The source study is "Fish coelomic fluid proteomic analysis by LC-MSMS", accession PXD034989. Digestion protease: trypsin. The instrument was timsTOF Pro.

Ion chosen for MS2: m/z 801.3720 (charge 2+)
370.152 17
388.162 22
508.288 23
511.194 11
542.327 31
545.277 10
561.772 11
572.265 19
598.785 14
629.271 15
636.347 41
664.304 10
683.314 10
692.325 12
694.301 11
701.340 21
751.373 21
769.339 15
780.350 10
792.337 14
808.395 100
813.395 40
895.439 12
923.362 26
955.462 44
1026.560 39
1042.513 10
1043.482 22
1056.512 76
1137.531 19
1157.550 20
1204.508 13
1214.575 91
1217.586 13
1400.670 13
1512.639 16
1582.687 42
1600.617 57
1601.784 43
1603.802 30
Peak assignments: 808.395 (y7), 1214.575 (y11), 1056.512 (y9), 955.462 (y8), 636.347 (y5), 508.288 (y4), 388.162 (b3), 751.373 (y6), 1157.550 (y10), 370.152 (b3-H2O), 629.271 (b6-H2O), 598.785 (y11-H2O++), 1400.670 (y12), 692.325 (y12-NH3++)
Potential peptides:
  NSWGTTFGDQGYIR, 99%
Modifications: none
Chemical formula: C71H100N20O23
Calculated monoisotopic mass: 1600.7270 Da
Mass error: +1.5 ppm
Intensity explained: 48%
Backbone bonds with an ion: 9 of 13
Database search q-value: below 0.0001
Measured neutral mass: 1600.729 Da
Order not fixed by the main ion series: N1-S2, G11-R14